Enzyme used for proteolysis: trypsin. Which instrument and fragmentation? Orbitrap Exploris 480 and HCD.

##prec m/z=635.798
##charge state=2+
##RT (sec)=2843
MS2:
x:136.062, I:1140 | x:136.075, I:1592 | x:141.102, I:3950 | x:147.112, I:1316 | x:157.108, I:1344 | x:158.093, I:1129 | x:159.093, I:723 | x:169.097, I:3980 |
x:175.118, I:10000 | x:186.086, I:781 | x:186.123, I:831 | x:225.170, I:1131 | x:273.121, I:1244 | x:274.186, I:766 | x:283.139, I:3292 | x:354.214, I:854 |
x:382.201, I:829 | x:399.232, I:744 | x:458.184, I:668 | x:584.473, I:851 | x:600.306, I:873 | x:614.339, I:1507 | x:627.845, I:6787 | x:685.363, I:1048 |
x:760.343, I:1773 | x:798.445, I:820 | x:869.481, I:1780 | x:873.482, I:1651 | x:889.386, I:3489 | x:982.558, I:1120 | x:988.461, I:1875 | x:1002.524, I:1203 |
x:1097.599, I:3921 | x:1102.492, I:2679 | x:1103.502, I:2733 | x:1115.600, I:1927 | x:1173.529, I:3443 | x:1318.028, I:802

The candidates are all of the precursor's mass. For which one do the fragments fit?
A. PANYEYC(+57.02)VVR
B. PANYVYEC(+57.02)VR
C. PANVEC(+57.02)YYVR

Candidate C: PANVEC(+57.02)YYVR. Counting the matched b and y ions gives 7 for A, 7 for B and 11 for C.

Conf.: 0.99
Assigned peaks: y1 175.118; b2 169.097; a2 141.102; y6 889.386; y9 1173.529; b3 283.139; y8 13C 1103.502; y8 1102.492; y7 988.461; y5 760.343; Imm-Y 136.075; y1-18 157.108; y1-17 158.093; y4 600.306; a4 354.214; b4 382.201; int. AN 186.086; y2 274.186